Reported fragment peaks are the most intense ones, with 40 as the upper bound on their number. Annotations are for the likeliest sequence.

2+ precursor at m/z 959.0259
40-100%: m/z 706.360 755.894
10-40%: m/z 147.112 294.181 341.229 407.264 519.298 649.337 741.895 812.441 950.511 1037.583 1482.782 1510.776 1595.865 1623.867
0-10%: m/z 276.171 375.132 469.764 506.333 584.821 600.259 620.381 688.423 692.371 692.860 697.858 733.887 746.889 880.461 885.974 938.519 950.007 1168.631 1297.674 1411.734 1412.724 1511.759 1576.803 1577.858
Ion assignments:
b12++	706.360
b13++	755.894
y2+	294.181
b11++	649.337
b14+	1623.867
b14++	812.441
y3+	407.264
b9+	1037.583
y1+	147.112
parent-NH3++	950.511
a13+	1482.782
b9++	519.298
a14+	1595.865
b13+	1510.776
b3+	341.229
b10++	584.821
b11+	1297.674
b15++	885.974
b10+	1168.631
y13+	1576.803
b8+	938.519
b12+	1411.734
parent-H2O++	950.007
b13-H2O++	746.889
y4+	506.333
y2-H2O+	276.171
b6+	688.423
y5+	620.381
b12-NH3++	697.858
y7+	880.461
b8++	469.764
MEN internal	375.132
Shortlist:
* LARPLHSYVMENVLFK (99%)
Modified residues: none
Theoretical neutral mass: 1916.0342 Da
Intensity explained: 90%
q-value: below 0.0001
Species: Bacillus atrophaeus
Residues the ladder does not order: L1-R3, P4-H6, S7-Y8

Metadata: Material from Bacillus atrophaeus ATCC 9372 was analysed. The sample: strain: ATCC 9372; material: spores; extract: SDS-PAGE single band, trypsin digest. Digested with trypsin. The instrument was Q Exactive HF.